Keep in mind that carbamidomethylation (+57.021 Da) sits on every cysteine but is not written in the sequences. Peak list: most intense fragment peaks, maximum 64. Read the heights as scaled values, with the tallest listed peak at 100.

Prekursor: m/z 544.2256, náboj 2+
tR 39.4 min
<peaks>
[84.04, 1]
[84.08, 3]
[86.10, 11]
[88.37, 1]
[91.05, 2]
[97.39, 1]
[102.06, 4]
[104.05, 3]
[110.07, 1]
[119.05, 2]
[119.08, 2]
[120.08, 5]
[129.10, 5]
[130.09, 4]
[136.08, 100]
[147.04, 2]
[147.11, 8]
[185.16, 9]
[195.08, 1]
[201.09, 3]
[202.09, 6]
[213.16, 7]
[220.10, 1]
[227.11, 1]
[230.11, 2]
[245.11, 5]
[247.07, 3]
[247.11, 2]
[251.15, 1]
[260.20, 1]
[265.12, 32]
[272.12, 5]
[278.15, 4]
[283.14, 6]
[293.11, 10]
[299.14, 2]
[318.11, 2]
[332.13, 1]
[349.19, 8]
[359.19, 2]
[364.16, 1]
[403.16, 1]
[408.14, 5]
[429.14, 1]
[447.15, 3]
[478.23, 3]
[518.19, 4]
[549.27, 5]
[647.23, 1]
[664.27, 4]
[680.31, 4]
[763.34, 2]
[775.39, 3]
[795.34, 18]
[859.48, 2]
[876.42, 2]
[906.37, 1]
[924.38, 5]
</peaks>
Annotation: 147.11 [y1 +K], 278.15 [y2 +M], 349.19 [y3 +A], 478.23 [y4 +E], 549.27 [y5 +A], 680.31 [y6 +M], 795.34 [y7 +D], 924.38 [y8 +E], 293.11 [b2 +YE], 408.14 [b3 +D], 129.10 [y1-H2O], 130.09 [y1-NH3], 906.37 [y8-H2O], 265.12 [a2], 201.09 [int(AE)], 247.07 [int(DM)], 272.12 [int(AEA)], 318.11 [int(DMA)], 332.13 [int(MAE)], 403.16 [int(MAEA)], 447.15 [int(EDMA)], 84.04 [imm(E-H2O)], 84.08 [imm(K-NH3)], 102.06 [imm(E)], 104.05 [imm(M)], 136.08 [imm(Y)]
Peptide: YEDMAEAMK
Chance of being right: 99%
Not ruled out: none close
Modifications: none
Calculated monoisotopic mass: 1086.4362 Da
Share of listed intensity explained: 72%
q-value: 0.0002
Observed mass: 1086.437 Da

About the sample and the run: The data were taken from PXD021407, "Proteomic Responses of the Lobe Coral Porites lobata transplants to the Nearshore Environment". Source species: Porites lobata. Sample conditions: material: coral fragment; extract: host S9 post-mitochondrial protein fraction, tryptic digest. Enzymatic digestion was performed using trypsin. MS instrument: Q Exactive | fragmentation: HCD.